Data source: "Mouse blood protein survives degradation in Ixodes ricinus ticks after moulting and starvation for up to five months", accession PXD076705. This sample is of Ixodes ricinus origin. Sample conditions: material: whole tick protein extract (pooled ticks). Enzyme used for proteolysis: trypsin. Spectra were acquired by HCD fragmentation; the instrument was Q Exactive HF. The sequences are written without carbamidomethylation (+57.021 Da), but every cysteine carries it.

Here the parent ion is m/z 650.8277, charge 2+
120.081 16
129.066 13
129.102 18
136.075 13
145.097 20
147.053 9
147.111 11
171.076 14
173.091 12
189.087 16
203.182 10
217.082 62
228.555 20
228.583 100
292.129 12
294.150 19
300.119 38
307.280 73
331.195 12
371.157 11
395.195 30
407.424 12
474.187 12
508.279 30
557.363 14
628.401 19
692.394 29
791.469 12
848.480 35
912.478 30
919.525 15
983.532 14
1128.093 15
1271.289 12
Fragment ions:
217.082 → b2
300.119 → b3-H2O
395.195 → y3
508.279 → y4
912.478 → y8
692.394 → y6
294.150 → y2
628.401 → y6-CH4SO
129.102 → y1-H2O
189.087 → a2
919.525 → y9-CH4SO
557.363 → y5-CH4SO
983.532 → y9
136.075 → immonium Y
791.469 → y7-CH4SO
292.129 → internal AGY
331.195 → y3-CH4SO
147.111 → y1
371.157 → b4-H2O
Putative IDs:
1. TDTAGYAILTM[+15.9949]K (99%)
Molecular formula: C56H93N13O20S; Precursor error: +2.1 ppm; Intensity explained: 52%; Precursor neutral mass: 1299.641 Da; Order taken from the database: T1-D2, G5-Y6, A7-I8